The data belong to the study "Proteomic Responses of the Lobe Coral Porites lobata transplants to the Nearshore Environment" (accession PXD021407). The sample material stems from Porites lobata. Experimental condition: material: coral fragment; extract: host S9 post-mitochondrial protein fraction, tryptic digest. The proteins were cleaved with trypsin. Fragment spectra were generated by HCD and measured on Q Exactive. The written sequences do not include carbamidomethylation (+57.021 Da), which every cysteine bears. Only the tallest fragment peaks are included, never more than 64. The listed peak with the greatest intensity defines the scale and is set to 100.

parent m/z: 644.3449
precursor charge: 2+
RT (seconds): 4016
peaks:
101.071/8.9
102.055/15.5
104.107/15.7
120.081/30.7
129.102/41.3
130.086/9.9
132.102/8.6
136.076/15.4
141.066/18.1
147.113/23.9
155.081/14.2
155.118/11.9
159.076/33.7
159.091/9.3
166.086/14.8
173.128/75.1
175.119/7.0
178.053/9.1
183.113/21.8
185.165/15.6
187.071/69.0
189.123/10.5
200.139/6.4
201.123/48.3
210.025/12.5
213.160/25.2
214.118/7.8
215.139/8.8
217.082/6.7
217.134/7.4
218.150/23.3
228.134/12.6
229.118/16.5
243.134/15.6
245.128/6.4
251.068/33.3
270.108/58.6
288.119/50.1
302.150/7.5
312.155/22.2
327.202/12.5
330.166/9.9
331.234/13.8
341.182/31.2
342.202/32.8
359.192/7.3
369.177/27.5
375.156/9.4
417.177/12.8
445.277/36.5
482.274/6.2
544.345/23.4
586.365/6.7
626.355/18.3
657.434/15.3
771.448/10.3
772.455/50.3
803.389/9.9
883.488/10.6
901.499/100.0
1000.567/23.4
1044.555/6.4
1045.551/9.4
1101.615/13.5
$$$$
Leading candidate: GETVEDLVNLAK (firm)
Formula: C55H94N14O21 | Error: +2.7 ppm | Matched intensity: 61% | Bonds covered: 10 of 11 | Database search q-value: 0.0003 | Order not fixed by the main ion series: G1-E2
Fragment ions: immonium E at 102.055, y1-H2O at 129.102, y1-NH3 at 130.086, y1 at 147.113, a2 at 159.076, int LV-CO at 185.165, b2 at 187.071, y2-H2O at 200.139, y2-NH3 at 201.123, int LV at 213.160, int VN at 214.118, y2 at 218.150, int NL at 228.134, int VE at 229.118, b3-H2O at 270.108, b3 at 288.119, int ETV-H2O at 312.155, int LVN at 327.202, int ETV at 330.166, y3 at 331.234, b4-H2O at 369.177, y4 at 445.277, y5 at 544.345, y6 at 657.434, y7 at 772.455, y8-H2O at 883.488, y8 at 901.499, y9 at 1000.567, y10 at 1101.615